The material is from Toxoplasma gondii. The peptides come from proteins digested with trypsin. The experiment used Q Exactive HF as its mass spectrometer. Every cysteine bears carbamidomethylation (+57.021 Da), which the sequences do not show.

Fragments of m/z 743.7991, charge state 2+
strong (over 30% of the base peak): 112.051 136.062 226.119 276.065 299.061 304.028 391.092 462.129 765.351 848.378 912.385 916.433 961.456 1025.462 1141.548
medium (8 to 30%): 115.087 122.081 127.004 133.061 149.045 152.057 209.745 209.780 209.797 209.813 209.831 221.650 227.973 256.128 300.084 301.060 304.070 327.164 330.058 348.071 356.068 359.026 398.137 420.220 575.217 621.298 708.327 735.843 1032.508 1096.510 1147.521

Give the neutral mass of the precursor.
Computed: 1485.584 Da. Method: (m/z − 1.00728) × 2.

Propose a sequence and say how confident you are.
{"DCDALM(ox)GSNSSSAR": 0.99}

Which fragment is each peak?
276.065: b2
391.092: b3
420.220: y4
462.129: b4
575.217: b5
621.298: y6
708.327: y7
765.351: y8
912.385: y9
1025.462: y10
1032.508: y11-CH4SO
1096.510: y11

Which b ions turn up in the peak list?
b2, b3, b4 and b5.